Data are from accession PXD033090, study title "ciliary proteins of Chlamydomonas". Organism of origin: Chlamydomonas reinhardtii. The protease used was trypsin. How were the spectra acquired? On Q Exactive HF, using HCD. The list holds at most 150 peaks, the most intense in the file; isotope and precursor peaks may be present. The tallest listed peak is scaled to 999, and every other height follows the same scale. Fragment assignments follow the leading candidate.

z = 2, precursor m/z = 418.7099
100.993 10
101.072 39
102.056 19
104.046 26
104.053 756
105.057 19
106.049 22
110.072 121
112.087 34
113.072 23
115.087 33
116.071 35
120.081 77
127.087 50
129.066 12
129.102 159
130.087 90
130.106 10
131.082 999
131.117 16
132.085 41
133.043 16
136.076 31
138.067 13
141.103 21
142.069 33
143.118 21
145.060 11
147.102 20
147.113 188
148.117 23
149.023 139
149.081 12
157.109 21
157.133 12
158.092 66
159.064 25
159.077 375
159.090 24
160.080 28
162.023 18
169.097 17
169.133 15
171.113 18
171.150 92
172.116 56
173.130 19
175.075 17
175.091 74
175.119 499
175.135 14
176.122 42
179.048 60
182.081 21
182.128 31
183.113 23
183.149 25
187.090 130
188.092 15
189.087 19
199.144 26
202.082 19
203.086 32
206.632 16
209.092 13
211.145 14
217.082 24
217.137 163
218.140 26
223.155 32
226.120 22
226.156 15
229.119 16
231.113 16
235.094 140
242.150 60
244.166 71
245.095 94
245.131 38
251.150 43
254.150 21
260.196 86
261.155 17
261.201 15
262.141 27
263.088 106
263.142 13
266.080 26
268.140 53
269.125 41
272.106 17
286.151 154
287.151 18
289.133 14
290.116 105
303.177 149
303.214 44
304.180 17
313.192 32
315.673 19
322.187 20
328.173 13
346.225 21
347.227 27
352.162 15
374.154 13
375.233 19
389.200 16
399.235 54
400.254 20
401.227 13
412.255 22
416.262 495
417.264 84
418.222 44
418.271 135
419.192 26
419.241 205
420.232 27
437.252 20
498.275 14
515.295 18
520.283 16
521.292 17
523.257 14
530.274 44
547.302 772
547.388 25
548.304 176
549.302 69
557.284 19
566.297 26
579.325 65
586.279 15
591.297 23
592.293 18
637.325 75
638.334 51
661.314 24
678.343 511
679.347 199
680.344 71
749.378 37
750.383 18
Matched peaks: 175.119 (y1 +R) | 303.177 (y2 +Q) | 416.262 (y3 +I) | 547.302 (y4 +M) | 678.343 (y5 +M) | 749.378 (y6 +A) | 159.077 (b2 +SA) | 290.116 (b3 +M) | 157.109 (y1-H2O) | 158.092 (y1-NH3) | 286.151 (y2-NH3) | 399.235 (y3-NH3) | 530.274 (y4-NH3) | 661.314 (y5-NH3) | 272.106 (b3-H2O) | 131.082 (a2) | 175.091 (int(AM-CO)) | 203.086 (int(AM)) | 217.137 (int(MI-CO)) | 235.094 (int(MM-CO)) | 242.150 (int(IQ)) | 245.131 (int(MI)) | 263.088 (int(MM)) | 101.072 (imm. Q) | 104.053 (imm. M) | 112.087 (imm. R-NH3) | 105.057 (imm. M 13C) | 132.085 (a2 13C) | 160.080 (b2 13C) | 176.122 (y1 13C) | 218.140 (int(MI-CO) 13C) | 287.151 (y2-NH3 13C) | 304.180 (y2 13C) | 417.264 (y3 13C) | 548.304 (y4 13C) | 549.302 (y4 13C2) | 679.347 (y5 13C) | 680.344 (y5 13C2) | 750.383 (y6 13C)
Peptide matches:
1. SAMMIQR: 0.99
Precursor mass error: +1.0 ppm | Bond coverage: 6 of 6 | Protein's organism: Chlamydomonas reinhardtii